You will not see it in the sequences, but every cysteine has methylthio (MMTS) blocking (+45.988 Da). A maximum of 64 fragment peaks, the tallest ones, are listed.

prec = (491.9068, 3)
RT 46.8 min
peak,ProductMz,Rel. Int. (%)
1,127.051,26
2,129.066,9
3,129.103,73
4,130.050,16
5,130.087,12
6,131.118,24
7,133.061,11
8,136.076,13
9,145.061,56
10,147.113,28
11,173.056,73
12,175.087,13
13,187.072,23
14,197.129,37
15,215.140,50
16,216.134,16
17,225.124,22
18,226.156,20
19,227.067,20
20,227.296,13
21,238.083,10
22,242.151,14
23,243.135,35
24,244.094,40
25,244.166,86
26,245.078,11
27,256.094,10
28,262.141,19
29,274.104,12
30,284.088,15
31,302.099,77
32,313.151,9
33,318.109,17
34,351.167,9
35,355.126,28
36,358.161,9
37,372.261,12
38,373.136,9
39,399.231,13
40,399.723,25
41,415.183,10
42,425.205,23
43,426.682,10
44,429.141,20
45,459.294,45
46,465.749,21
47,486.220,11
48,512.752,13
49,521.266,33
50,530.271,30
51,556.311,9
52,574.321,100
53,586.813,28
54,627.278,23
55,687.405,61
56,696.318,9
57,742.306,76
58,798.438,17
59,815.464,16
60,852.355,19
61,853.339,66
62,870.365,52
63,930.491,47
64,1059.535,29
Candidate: DGEIEDQLDSKPK
Match probability: 0.99
Runners-up: none found
Mods: none
Theoretical neutral mass: 1472.6995 Da
Share of listed intensity explained: 69%
Cleavages seen: 11 of 12
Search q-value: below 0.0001
Measured neutral mass: 1472.699 Da
Residues the ladder does not order: D1-G2
Ions assigned: 574.321 [y5+], 244.166 [y2+], 302.099 [b3+], 173.056 [b2+], 129.103 [y1-H2O+], 687.405 [y6+], 145.061 [a2+], 215.140 [internal EI-CO], 930.491 [y8+], 459.294 [y4+], 244.094 [internal DQ], 243.135 [internal EI], 521.266 [y9-H2O++], 530.271 [y9++], 1059.535 [y9+], 586.813 [y10++], 355.126 [internal EDQ-H2O], 147.113 [y1+], 399.723 [y7-NH3++], 187.072 [internal GE], 225.124 [internal EI-H2O], 465.749 [y8++], 226.156 [y2-H2O+], 227.067 [internal ED-H2O], 798.438 [y7-NH3+], 216.134 [internal SK], 815.464 [y7+], 284.088 [b3-H2O+], 242.151 [internal QL], 399.231 [y7-H2O++], 372.261 [y3+], 274.104 [a3+], 130.087 [y1-NH3+], 486.220 [internal IEDQ], 245.078 [internal ED], 415.183 [b4+], 556.311 [y5-H2O+], 373.136 [internal EDQ], 358.161 [internal IED]

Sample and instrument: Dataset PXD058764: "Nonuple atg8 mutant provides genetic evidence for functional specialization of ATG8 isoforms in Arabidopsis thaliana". Source organism: Arabidopsis thaliana. For digestion, trypsin was used. Spectra from Orbitrap Exploris 480, fragmentation method HCD.